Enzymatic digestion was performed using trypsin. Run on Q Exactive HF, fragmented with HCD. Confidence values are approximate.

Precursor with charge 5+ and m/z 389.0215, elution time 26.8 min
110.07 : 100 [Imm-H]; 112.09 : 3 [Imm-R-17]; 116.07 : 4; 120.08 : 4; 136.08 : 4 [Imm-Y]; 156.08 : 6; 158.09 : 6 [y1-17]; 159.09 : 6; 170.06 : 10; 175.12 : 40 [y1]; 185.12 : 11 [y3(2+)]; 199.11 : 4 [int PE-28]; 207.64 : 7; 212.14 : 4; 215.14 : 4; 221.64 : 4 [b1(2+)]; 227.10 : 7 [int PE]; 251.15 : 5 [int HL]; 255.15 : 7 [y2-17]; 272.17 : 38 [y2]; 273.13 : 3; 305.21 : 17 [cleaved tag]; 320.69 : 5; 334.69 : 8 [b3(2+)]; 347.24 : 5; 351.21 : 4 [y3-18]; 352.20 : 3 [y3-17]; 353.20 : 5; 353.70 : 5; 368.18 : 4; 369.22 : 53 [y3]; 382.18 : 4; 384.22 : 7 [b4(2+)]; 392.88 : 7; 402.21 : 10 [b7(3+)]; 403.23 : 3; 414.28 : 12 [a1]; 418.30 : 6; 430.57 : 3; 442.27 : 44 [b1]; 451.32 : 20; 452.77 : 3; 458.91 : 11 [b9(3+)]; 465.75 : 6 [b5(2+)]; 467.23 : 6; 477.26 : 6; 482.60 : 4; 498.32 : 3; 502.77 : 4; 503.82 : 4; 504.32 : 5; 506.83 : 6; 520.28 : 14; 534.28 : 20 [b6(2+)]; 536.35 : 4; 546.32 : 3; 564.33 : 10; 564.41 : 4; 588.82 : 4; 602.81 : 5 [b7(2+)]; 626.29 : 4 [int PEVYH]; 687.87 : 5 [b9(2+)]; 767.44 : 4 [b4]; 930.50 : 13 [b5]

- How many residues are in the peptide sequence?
  Residue count: 14.

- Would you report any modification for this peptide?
  Modified: yes (a TMTpro tag on the N-terminus).

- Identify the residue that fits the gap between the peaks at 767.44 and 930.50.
  Gap 163.06: tyrosine (Y), residue mass 163.06.

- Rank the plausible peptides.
  [+304.2071]-HPEVYHHLGVVPPR
Assignment confidence: 99%

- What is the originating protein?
  Nuclear valosin-containing protein-like (NVL, O15381), residues 286 to 299.